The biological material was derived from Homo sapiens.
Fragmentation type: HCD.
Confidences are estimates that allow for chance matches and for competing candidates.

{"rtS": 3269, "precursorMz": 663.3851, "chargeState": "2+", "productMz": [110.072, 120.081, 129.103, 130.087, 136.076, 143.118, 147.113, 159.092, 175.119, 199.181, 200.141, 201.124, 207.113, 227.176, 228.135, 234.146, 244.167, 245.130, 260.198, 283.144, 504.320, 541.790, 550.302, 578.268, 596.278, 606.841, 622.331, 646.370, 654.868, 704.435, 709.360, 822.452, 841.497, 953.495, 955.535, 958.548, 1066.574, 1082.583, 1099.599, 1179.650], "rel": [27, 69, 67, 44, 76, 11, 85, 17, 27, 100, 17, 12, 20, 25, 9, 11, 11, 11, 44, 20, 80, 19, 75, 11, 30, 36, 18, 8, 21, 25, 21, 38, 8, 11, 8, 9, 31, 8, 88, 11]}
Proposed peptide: LIGSNHSLPFLK (confidence 99%)
Mass error: +4.0 ppm | Explained intensity: 77% | Source protein: Protein transport protein Sec16A (SEC16A, O15027) | Protein positions: 1762-1773 | Protein's organism: Homo sapiens | Measured neutral mass: 1324.756 Da | Stretches of unproven order: G3-S4, P9-F10
Matched peaks: 110.072 immonium H; 120.081 immonium F; 129.103 y1-H2O+; 130.087 y1-NH3+; 147.113 y1+; 199.181 a2+; 201.124 int. SL; 227.176 b2+; 245.130 int. PF; 260.198 y2+; 504.320 y4+; 541.790 y10-NH3++; 550.302 y10++; 606.841 y11++; 622.331 b6+; 654.868 parent-NH3++; 704.435 y6+; 709.360 b7+; 822.452 b8+; 841.497 y7+; 955.535 y8+; 1066.574 b10+; 1099.599 y10+; 1179.650 b11+